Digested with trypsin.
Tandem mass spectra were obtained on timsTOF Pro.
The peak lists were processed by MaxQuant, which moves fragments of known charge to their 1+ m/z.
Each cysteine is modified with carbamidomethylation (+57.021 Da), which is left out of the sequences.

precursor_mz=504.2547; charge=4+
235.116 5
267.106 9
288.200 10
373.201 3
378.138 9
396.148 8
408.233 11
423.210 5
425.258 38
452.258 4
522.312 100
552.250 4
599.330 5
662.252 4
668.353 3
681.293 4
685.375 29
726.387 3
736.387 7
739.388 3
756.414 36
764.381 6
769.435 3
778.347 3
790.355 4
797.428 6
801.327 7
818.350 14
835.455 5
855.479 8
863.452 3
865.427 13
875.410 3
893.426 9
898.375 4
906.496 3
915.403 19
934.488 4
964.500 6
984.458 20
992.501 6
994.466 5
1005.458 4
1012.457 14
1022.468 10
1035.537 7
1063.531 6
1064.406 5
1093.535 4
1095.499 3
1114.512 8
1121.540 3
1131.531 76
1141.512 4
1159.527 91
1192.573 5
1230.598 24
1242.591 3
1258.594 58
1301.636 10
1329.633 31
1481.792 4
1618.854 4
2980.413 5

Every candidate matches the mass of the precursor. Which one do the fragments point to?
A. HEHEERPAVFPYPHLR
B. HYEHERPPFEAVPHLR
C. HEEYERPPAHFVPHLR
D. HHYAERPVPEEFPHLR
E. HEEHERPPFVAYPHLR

HEEHERPPFVAYPHLR, candidate E. Ion types: b and y; matched: 10 for A, 3 for B, 6 for C, 3 for D and 17 for E.

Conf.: very strong, 99%
Annotation:
- int PH, 235.116
- b2, 267.106
- y2, 288.200
- b3-H2O, 378.138
- b3, 396.148
- y3-NH3, 408.233
- int HER, 423.210
- y3, 425.258
- y4, 522.312
- int EHER, 552.250
- b5, 662.252
- y5-NH3, 668.353
- y5, 685.375
- y6-NH3, 739.388
- y6, 756.414
- a6, 790.355
- b6-NH3, 801.327
- b6, 818.350
- y7, 855.479
- b7-NH3, 898.375
- b7, 915.403
- a8, 984.458
- b8, 1012.457
- a9, 1131.531
- b9-H2O, 1141.512
- b9, 1159.527
- a10, 1230.598
- b10, 1258.594
- a11, 1301.636
- b11, 1329.633
- y12, 1481.792
- y13, 1618.854